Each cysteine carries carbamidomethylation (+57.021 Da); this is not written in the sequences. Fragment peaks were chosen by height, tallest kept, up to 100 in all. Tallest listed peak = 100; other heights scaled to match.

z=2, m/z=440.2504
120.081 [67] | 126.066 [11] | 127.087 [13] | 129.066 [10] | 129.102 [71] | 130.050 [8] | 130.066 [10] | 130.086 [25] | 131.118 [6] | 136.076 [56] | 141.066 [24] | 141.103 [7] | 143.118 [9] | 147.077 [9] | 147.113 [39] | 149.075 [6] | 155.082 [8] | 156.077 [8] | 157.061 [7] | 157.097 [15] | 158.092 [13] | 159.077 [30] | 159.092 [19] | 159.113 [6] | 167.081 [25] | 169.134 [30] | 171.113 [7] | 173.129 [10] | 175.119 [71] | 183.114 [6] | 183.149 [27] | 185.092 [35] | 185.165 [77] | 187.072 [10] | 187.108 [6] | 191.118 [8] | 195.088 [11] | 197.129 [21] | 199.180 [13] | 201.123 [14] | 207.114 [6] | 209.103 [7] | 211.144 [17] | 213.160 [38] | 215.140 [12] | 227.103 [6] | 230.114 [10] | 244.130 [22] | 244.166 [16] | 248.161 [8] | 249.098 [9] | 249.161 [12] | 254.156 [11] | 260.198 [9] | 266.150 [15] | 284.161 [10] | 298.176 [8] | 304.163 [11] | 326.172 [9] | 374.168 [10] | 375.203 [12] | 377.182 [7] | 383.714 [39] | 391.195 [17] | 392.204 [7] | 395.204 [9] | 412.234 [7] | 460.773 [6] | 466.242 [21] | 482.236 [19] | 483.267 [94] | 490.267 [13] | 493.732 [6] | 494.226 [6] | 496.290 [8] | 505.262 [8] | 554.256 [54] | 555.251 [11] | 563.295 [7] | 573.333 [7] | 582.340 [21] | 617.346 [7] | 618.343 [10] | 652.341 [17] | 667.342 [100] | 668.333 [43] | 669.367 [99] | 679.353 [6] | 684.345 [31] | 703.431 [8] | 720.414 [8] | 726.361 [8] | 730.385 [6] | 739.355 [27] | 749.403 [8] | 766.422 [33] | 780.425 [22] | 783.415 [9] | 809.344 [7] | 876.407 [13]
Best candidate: VLLYSER
Match confidence: confident
Chemical formula: C40H66N10O12 | Bonds covered: 6 of 6 | Precursor neutral mass: 878.486 Da | Order not fixed by the main ion series: none
Fragment assignments:
175.119	y1 +R
304.163	y2 +E
391.195	y3 +S
554.256	y4 +Y
667.342	y5 +L
780.425	y6 +L
213.160	b2 +VL
158.092	y1-NH3
374.168	y3-NH3
185.165	a2
136.076	Y immonium

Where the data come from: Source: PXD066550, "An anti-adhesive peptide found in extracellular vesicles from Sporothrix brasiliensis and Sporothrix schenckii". Organism(s): Sporothrix sp. enzyme=trypsin. Data were collected with HCD fragmentation on Orbitrap Exploris 480.